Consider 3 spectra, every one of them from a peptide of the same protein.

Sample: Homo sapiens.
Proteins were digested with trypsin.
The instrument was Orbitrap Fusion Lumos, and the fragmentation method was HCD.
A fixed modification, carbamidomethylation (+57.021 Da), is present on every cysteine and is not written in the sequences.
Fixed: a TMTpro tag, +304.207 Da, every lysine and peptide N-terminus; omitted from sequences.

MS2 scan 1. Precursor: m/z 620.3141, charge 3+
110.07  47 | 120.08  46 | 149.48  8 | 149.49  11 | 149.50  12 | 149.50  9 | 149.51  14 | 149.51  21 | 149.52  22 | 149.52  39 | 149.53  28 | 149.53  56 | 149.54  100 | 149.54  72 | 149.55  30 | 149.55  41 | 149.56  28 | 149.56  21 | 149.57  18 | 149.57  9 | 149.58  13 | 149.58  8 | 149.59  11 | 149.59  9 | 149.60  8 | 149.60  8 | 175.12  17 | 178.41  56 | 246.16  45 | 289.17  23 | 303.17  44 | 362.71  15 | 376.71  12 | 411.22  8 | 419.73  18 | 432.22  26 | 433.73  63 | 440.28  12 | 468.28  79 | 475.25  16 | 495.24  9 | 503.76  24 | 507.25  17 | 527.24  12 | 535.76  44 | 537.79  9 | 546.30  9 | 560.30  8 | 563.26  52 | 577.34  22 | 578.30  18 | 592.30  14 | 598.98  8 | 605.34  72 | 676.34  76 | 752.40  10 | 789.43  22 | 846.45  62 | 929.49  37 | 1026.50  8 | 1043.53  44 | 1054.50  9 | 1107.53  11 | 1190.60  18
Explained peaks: y1 +R 175.12; y2 +A 246.16; y4 +GE 432.22; y5 +M 563.26; y6 +L 676.34; y7 +L 789.43; y8 +G 846.45; y10 +NM(ox) 1107.53; b1 +Y 468.28; b2 +H 605.34; b2²⁺ 303.17; b3 +F 752.40; b3²⁺ 376.71; b4²⁺ +N 433.73; b5²⁺ +M(ox) 507.25; b6²⁺ +G 535.76; b7²⁺ +L 592.30; y9-CH4SO 929.49; y10-CH4SO 1043.53; y11-CH4SO 1190.60; b6-NH3²⁺ 527.24; a1 440.28; a2 577.34; precursor-CH4SO³⁺ 598.98; immonium H 110.07; immonium F 120.08
Proposed sequence: YHFNM(ox)GLLMGEAR, 0.99

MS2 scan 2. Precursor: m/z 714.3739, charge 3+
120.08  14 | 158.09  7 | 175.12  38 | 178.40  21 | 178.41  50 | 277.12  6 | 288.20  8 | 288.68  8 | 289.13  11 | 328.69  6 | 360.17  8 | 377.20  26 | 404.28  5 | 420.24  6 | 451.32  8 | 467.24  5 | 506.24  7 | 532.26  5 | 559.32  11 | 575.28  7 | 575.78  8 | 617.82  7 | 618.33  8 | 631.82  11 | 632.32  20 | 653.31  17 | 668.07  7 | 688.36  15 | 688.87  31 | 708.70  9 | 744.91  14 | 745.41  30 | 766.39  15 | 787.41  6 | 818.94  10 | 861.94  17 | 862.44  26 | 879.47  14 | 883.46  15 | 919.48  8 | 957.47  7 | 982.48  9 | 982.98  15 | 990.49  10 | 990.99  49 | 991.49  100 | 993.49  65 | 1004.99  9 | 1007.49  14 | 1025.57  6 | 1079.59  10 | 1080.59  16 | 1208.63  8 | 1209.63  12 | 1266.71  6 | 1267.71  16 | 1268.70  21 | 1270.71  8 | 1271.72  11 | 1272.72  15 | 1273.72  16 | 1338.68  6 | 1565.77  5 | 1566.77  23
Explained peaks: y1 +R 175.12; y3 +AM 377.20; y4 +E 506.24; y5 +F 653.31; y6 +L 766.39; y7 +L 879.47; y9 +SL 1079.59; y10 +E 1208.63; y13 +PME 1565.77; b1 +D 420.24; b2²⁺ +R 288.68; b5²⁺ +PME 467.24; b7²⁺ +ES 575.28; b8²⁺ +L 631.82; b9²⁺ +L 688.36; b10²⁺ +L 744.91; y1-NH3 158.09; y2-NH3 289.13; y3-NH3 360.17; y7-NH3 862.44; b2-NH3 559.32; b3-NH3²⁺ 328.69; b4-NH3 787.41; precursor-NH3³⁺ 708.70; immonium F 120.08; b7²⁺+i 575.78; y10+i 1209.63
Proposed sequence: DRPMEESLLLFEAMR, 0.99

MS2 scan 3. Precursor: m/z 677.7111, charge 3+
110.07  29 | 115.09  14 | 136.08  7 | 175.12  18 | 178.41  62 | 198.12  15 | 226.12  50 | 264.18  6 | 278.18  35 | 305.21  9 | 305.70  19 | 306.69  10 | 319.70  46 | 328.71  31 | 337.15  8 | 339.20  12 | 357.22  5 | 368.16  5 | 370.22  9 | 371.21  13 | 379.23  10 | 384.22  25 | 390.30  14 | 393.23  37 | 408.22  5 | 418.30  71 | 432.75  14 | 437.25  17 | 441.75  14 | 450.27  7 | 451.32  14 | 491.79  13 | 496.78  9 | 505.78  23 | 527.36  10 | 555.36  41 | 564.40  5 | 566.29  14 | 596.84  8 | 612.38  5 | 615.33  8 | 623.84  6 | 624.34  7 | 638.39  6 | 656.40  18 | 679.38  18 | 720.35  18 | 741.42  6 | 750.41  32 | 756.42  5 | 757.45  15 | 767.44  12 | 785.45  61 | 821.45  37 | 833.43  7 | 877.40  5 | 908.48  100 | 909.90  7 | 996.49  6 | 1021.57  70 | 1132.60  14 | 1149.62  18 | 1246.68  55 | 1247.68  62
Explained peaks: y1 +R 175.12; y3 +YV 437.25; y4 +E 566.29; y5 +L 679.38; y6 +A 750.41; y7 +A 821.45; y8 +S 908.48; y9 +L 1021.57; y10 +Q 1149.62; y11 +P 1246.68; y11²⁺ 623.84; b1 +I 418.30; b2 +H 555.36; b2²⁺ 278.18; b3 +T 656.40; b3²⁺ 328.71; b4 +E 785.45; b4²⁺ 393.23; b5²⁺ +P 441.75; b6²⁺ +Q 505.78; y10-NH3 1132.60; y11-NH3²⁺ 615.33; b3-H2O 638.39; b3-H2O²⁺ 319.70; b4-H2O 767.44; b4-H2O²⁺ 384.22; b5-H2O²⁺ 432.75; b6-H2O²⁺ 496.78; b8-H2O²⁺ 596.84; a1 390.30; a2 527.36; a4 757.45; int(PQ-CO) 198.12; int(PQ) 226.12; int(PQL) 339.20; int(HTE) 368.16; immonium H 110.07; immonium Y 136.08; tag ion 305.21; y11²⁺+i 624.34; y11+i 1247.68
Proposed sequence: IHTEPQLSAALEYVR, 0.99

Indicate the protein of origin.
Glutamine--tRNA ligase (QARS1, P47897).

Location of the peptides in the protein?
IHTEPQLSAALEYVR (81-95), YHFNMGLLMGEAR (142-154), DRPMEESLLLFEAMR (377-391).

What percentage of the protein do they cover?
6%, that is 43 of 775 residues.